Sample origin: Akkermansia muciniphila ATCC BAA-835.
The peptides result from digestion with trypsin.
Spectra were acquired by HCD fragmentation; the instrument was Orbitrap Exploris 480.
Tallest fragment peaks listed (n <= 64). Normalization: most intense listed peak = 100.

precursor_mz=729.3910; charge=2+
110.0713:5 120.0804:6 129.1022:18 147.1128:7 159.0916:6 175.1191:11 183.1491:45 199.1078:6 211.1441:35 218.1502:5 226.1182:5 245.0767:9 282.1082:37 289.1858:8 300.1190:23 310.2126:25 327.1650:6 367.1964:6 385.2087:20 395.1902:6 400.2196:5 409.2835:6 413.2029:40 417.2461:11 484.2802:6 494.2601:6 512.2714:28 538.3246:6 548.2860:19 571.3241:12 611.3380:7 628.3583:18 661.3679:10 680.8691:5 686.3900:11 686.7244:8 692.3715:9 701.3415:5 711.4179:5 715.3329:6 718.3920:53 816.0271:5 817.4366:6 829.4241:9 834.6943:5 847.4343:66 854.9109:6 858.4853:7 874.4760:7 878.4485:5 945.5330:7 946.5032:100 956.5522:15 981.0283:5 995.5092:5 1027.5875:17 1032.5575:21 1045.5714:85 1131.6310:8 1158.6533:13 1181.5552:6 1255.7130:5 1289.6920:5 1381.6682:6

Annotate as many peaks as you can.
y1+ +K (147.11), y2+ +A (218.15), y3+ +A (289.19), y4+ +Q (417.25), y5+ +M (548.29), y6+ +I (661.37), y7+ +G (718.39), y8+ +E (847.43), y9+ +V (946.50), y10+ +V (1045.57), y11+ +I (1158.65), y12+ +P (1255.71), y12++ (628.36), b3+ +DSP (300.12), b4+ +I (413.20), b5+ +V (512.27), b6+ +V (611.34), y1-H2O+ (129.10), y4-NH3+ (400.22), y8-H2O+ (829.42), b3-H2O+ (282.11), b4-H2O+ (395.19), b5-H2O+ (494.26), a4+ (385.21), a5+ (484.28), internal PI-CO (183.15), internal PI (211.14), internal PIV (310.21), internal PIVV (409.28), internal PIVVE (538.32)

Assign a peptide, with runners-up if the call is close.
- DSPIVVEGIMQAAK (prob. 99%)

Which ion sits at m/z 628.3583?
Ion y12++ is the peak at m/z 628.3583: the last 12 residues (PIVVEGIMQAAK), charge 2+.

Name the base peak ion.
Assignment for m/z 946.5032: y9+, i.e. the last 9 residues (VEGIMQAAK), charge 1+.

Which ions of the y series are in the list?
y1, y2, y3, y4, y5, y6, y7, y8, y9, y10, y11 and y12.

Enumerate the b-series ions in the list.
b3, b4, b5 and b6.